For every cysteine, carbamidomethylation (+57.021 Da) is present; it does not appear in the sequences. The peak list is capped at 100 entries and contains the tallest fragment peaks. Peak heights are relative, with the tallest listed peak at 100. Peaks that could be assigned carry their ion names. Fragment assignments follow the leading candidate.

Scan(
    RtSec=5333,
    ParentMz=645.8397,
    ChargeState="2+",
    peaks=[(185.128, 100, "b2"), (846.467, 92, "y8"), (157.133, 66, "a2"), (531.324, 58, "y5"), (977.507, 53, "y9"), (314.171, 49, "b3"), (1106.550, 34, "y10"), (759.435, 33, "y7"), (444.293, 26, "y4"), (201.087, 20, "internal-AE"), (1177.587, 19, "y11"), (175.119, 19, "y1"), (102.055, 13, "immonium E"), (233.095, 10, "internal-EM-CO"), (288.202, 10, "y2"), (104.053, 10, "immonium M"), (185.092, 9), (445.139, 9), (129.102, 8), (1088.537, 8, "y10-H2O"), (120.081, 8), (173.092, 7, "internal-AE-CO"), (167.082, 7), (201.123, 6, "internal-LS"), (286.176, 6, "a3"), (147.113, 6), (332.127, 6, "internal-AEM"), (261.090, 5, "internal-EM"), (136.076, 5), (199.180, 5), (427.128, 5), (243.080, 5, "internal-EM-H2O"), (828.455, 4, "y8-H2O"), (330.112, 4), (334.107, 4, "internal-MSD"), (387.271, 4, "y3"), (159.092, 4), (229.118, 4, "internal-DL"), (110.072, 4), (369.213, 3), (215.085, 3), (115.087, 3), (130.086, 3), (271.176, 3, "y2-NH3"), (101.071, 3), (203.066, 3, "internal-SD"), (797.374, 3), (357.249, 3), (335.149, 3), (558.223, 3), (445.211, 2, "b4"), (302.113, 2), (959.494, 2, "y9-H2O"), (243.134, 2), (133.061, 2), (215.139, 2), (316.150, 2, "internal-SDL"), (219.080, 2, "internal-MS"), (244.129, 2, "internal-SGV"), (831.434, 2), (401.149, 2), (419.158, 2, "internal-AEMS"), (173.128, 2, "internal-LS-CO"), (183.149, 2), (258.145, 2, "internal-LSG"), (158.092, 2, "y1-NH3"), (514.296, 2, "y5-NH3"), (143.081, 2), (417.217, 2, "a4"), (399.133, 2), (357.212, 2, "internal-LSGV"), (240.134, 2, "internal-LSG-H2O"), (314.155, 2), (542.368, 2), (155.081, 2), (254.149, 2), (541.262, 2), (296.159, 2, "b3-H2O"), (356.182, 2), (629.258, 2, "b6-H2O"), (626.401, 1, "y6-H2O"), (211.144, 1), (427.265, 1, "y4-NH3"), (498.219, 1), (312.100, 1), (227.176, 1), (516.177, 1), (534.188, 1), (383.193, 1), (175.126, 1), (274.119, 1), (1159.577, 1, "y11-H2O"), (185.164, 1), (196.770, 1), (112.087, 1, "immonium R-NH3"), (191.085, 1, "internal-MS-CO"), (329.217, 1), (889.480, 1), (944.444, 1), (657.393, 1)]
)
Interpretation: IAEMSDLSGVIR, 0.99
Monoisotopic mass: 1289.6649 Da
Precursor mass error: -0.1 ppm
Intensity explained: 83%
Bond coverage: 10 of 11
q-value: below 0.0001
Protein match: Presequence protease, mitochondrial (pitrm1, A0A8C4IBN6)
Position in protein: 749-760
Observed mass: 1289.665 Da
Residues the ladder does not order: D6-L7

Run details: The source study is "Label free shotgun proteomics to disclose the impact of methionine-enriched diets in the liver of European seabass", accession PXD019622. Sample from Dicentrarchus labrax. Proteolysis: trypsin. Note that the instrument was Q Exactive.